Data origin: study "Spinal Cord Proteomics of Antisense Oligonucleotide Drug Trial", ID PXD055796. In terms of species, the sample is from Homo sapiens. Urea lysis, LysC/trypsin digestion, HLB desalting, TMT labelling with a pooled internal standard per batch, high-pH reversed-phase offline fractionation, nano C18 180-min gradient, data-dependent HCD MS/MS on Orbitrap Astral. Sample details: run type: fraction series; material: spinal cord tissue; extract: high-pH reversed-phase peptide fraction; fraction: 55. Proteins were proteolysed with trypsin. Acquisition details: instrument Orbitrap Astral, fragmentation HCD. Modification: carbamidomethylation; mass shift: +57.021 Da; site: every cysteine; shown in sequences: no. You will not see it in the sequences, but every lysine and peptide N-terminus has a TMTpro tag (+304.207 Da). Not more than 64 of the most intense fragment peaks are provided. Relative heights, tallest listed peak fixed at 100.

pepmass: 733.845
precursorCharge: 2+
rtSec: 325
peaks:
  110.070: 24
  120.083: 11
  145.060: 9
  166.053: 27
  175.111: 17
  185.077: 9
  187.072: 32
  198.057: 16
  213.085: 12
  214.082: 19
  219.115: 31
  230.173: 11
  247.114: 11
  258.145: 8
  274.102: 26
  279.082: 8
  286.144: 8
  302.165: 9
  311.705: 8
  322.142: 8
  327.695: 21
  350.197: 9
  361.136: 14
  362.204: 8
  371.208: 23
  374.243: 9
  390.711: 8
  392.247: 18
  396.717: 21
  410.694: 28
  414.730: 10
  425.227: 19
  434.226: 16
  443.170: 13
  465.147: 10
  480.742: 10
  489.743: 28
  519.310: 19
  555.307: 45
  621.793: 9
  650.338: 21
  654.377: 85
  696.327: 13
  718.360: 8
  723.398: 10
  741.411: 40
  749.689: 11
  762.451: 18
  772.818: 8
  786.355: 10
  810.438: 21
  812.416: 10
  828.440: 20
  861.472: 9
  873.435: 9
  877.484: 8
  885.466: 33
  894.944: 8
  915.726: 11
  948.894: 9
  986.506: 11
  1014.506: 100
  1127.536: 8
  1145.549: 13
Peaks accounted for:
y2 +VG: 175.111
y3 +M[+15.9949]: 322.142
b1 +S: 392.247
b2 +Y: 555.307
b3 +V: 654.377
b4 +S: 741.411
b5 +S: 828.440
b6 +G: 885.466
b7 +E: 1014.506
b8 +M: 1145.549
y3-CH4SO: 258.145
b4-H2O: 723.398
b5-H2O: 810.438
b8-H2O: 1127.536
a7: 986.506
SGE internal: 274.102
SSGE internal: 361.136
GEMM[+15.9949] internal: 465.147
Peptide call: SYVSSGEMM[+15.9949]VG
Estimated confidence: near certain
Matched intensity: 43%
Bond coverage: 9 of 10
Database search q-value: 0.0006
Protein's organism: Homo sapiens
Order not shown by the fragments: V10-G11